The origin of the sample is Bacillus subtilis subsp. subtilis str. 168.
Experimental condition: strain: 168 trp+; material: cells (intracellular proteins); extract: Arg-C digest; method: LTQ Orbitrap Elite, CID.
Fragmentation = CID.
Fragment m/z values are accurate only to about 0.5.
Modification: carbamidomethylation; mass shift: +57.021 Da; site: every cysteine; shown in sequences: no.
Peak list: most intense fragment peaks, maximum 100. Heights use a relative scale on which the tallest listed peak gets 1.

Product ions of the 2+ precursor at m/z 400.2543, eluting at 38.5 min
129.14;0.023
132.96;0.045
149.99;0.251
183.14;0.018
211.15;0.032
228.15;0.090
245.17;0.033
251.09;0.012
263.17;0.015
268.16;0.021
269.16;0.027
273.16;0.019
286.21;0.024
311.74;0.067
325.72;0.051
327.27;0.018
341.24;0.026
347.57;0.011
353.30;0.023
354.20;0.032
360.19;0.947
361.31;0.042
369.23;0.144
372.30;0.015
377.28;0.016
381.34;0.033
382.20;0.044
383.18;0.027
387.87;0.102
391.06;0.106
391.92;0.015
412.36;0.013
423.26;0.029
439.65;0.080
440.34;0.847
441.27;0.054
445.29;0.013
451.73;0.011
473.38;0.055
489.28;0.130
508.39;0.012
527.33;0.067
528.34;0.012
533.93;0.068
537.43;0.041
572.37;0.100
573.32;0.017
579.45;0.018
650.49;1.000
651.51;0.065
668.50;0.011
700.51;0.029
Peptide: VKVLPIM (0.90)
Mods: none | Chemical formula: C38H70N8O8S | Precursor mass error: -12.1 ppm | Bonds covered: 6 of 6 | Protein match: Blue-light photoreceptor (pfyP, O34627) | Position in protein: 255-261 | Organism: Bacillus subtilis | Termini: one end was not made by the enzyme | Residues whose order the peaks leave open: none
Fragment ions: 650.49 b_6, 360.19 y_3, 440.34 b_4, 149.99 y_1, 391.06 parent-H2O 2+, 572.37 y_5, 228.15 b_2, 651.51 b_6 M+1, 473.38 y_4, 441.27 b_4 M+1, 361.31 y_3 M+1, 537.43 b_5, 245.17 y_2-H2O, 211.15 b_2-NH3, 423.26 b_4-NH3, 700.51 y_6, 573.32 y_5 M+1, 263.17 y_2